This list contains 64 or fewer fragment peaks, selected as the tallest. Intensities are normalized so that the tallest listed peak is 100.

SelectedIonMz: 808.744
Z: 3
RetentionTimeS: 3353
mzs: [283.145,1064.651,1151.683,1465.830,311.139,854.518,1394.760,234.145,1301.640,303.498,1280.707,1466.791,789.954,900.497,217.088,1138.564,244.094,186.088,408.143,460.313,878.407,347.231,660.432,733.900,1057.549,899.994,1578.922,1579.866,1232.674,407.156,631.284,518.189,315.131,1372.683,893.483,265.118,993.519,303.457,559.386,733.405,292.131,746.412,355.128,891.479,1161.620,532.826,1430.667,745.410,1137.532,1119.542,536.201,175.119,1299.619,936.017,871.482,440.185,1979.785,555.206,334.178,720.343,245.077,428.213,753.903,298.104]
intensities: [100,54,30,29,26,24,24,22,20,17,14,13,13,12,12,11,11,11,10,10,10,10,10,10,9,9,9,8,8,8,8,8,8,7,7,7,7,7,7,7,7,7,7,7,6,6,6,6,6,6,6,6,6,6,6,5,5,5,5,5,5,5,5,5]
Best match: FYEDAGYLANESPIGHTVLLSK
Estimated confidence: confident, 99%
Competing matches: none close
Modified residues: none; Formula: C111H166N26O35; Monoisotopic mass: 2423.2009 Da; Order taken from the database: F1-Y2, P13-I14, G15-H16, S21-K22
Matched peaks:
234.15	y2
347.23	y3
460.31	y4
559.39	y5
660.43	y6
854.52	y8
1064.65	y10
532.83	y10²⁺
1151.68	y11
1280.71	y12
1394.76	y13
1465.83	y14
733.41	y14²⁺
789.95	y15²⁺
871.48	y16²⁺
899.99	y17²⁺
1057.55	y20²⁺
311.14	b2
440.19	b3
555.21	b4
891.48	y17-NH3²⁺
283.15	a2
186.09	int AN
244.09	int NE
245.08	int ED
292.13	int AGY
315.13	int ANE
334.18	int GYL
407.16	int DAGY
408.14	int YED
428.21	int LANE
900.50	y17²⁺ 13C

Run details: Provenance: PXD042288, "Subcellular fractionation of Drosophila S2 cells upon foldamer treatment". Sample origin: Drosophila melanogaster. Sample details: material: cultured cells; medium: Schneider's Drosophila medium; time: 48 h. Digestion: trypsin. The spectra come from Q Exactive HF, and fragmentation was by HCD.